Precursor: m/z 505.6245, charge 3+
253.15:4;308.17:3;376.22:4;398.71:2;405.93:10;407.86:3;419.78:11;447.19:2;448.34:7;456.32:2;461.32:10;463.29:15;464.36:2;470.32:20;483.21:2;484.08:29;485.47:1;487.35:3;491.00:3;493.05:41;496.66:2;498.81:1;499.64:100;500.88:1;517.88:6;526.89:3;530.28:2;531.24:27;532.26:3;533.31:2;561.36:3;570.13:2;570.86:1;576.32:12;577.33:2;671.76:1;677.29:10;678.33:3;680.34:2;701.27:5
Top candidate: [+229.1629]-EGDK[+42.0106]HTLSK[+229.1629]
Confidence: 95%
PTMs: a TMT 6/10/11-plex tag on the N-terminus, acetylation on K4 and a TMT 6/10/11-plex tag on K9
Elemental formula: C60[13C]8H113N15[15N]2O21
Theoretical neutral mass: 1513.8506 Da
Precursor mass error: +0.7 ppm
Explained intensity: 75%
Backbone bonds with an ion: 6 of 8
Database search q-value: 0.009
Protein match: Protein S100-A6 (S100A6, P06703)
Position in protein: 23-31
Protein's organism: Homo sapiens
Neutral mass: 1513.852 Da
Peak labels: y1 376.22; y2 463.29; y3 576.32; y4 677.29; y5(2+) 407.86; y6(2+) 493.05; b3 531.24; b4 701.27; b5(2+) 419.78; b6(2+) 470.32; b7(2+) 526.89; b6-H2O(2+) 461.32; precursor-H2O(3+) 499.64; y2 13C 464.36; b3 13C 532.26; y3 13C 577.33; y4 13C 678.33

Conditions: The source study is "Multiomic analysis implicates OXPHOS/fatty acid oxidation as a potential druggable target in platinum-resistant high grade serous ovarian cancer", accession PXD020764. Species: Homo sapiens. Experimental condition: material: cells; health: high grade serous ovarian cancer; extract: acetyl-lysine peptide enrichment (acetylome); multiplexed conditions: cell line pairs (platinum-sensitive and resistant), carboplatin 8 h, 24 h or vehicle, plus bridge channel. The enzyme used for digestion was trypsin. Precursors were fragmented using CID; instrument: Orbitrap Fusion. Fragment tolerance: 0.5 m/z.